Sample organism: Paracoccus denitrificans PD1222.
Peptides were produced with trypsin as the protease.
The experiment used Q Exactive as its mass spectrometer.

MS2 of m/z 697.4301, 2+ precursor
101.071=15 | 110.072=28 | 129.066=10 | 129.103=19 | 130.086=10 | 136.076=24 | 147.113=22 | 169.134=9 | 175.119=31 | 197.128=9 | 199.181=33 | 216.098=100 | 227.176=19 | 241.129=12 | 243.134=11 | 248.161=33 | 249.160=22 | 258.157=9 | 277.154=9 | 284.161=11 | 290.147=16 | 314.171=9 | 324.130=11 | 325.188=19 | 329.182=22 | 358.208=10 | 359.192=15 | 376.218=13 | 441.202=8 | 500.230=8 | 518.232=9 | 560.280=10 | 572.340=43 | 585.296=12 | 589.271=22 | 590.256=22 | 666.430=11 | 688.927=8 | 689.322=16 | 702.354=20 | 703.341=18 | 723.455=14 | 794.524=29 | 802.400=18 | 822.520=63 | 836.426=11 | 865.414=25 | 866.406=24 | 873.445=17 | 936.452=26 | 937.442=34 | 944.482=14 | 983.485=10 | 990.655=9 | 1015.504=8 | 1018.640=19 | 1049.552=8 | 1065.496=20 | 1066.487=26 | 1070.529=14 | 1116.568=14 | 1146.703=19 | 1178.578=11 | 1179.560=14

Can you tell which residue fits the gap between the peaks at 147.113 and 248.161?
The difference is 101.048, which corresponds to threonine (T), residue mass 101.048.

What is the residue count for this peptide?
The peptide is 13 residues long.

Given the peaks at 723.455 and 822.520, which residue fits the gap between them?
Gap: 99.065 | Match: valine (V) | Residue mass: 99.068

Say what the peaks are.
147.113 y1 +K, 248.161 y2 +T, 376.218 y3 +Q, 572.340 y5 +PV, 258.157 b2 +TR, 666.430 b6, 723.455 b7 +G, 822.520 b8 +V, 1018.640 b10 +PV, 1146.703 b11 +Q, 129.103 y1-18, 130.086 y1-17, 358.208 y3-18, 359.192 y3-17, 241.129 b2-17, 794.524 a8, 325.188 PVQ internal, 101.071 immonium Q

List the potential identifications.
TRVPVIGVPVQTK
Confidence: secure
Could also be: n/a
Probable co-eluting peptide: TNLEAYIANNDR, charge 2, m/z 697.34; its peaks: 175.119 y1, 216.098 b2, 290.147 y2, 329.182 b3, 518.232 y4, 589.271 y5, 702.354 y6, 865.414 y7, 936.452 y8, 1065.496 y9, 1178.578 y10